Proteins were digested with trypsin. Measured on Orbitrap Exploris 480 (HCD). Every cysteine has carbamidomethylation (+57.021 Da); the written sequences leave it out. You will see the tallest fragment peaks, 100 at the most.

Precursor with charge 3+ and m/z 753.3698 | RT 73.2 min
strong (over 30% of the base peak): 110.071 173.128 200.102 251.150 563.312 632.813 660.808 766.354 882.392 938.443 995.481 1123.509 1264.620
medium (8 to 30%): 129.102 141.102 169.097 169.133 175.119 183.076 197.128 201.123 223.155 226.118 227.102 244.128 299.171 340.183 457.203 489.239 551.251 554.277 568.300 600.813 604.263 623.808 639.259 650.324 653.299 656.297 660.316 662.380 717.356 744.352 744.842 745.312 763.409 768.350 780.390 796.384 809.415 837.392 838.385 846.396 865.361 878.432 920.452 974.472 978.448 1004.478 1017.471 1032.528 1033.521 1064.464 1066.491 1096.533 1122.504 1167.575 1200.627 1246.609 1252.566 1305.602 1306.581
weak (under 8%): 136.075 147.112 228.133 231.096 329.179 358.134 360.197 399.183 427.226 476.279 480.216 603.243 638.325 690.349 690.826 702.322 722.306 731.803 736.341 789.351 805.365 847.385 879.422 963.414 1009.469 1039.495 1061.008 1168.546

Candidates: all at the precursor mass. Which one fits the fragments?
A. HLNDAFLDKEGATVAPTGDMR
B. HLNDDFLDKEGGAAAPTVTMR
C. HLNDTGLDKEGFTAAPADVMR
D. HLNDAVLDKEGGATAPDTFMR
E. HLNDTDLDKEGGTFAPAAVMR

Chosen: D (HLNDAVLDKEGGATAPDTFMR).

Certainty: 99%
Marked peaks: imm(H) = 110.071 | y1 = 175.119 | a2 = 223.155 | ATA-H2O internal = 226.118 | ATA internal = 244.128 | b2 = 251.150 | b4 = 480.216 | b5 = 551.251 | y4 = 554.277 | b10 2+ = 568.300 | b6 = 650.324 | y13 2+ = 690.826 | b7 = 763.409 | y6 = 766.354 | y15-NH3 2+ = 796.384 | y7 = 837.392 | b8 = 878.432 | y8 = 938.443 | y19-H2O 2+ = 995.481 | y19 2+ = 1004.478 | y9 = 1009.469 | y20 2+ = 1061.008 | y10 = 1066.491 | y11 = 1123.509 | y12 = 1252.566